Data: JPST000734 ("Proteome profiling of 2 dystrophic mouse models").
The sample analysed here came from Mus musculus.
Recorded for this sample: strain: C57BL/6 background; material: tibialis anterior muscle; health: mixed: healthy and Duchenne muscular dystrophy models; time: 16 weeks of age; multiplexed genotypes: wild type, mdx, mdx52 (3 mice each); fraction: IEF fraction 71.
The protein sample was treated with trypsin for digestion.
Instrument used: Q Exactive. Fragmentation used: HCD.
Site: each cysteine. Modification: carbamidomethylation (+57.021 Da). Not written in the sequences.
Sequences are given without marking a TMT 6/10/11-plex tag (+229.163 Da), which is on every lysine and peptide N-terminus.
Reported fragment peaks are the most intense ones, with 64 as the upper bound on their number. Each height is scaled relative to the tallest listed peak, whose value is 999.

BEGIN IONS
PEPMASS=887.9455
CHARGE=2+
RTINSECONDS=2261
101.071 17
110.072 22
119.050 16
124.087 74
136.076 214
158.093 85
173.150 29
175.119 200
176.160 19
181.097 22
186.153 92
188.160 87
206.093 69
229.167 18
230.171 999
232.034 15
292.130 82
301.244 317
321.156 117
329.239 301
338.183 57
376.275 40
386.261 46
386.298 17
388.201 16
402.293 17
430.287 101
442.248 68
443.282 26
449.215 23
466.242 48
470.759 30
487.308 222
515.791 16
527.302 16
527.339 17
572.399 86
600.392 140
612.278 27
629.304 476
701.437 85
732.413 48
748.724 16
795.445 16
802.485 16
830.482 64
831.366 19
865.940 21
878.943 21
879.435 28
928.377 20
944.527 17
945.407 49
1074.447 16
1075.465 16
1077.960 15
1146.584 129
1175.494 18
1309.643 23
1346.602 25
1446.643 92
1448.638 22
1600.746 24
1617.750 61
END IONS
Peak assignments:
230.171: intact tag
629.304: y4
301.244: a1
329.239: b1
487.308: b3
136.076: imm Y
175.119: y1
600.392: b4
1146.584: b9
321.156: y2-NH3
430.287: b2
1446.643: y12
572.399: a4
701.437: b5
158.093: y1-NH3
292.130: internal YQ
830.482: b6
338.183: y2
945.407: y7
466.242: y3
879.435: precursor-NH3^2
612.278: y4-NH3
449.215: y3-NH3
1309.643: b10
878.943: precursor-H2O^2
928.377: y7-NH3
831.366: y6
1175.494: y9
402.293: a2
944.527: b7
101.071: imm Q
1074.447: y8
802.485: a6
Potential peptides:
1. VTGLTENSDYQYR, 99%
Protein match: Titin (Ttn, A2ASS6)
Taxon: Mus musculus
Precursor neutral mass: 1773.876 Da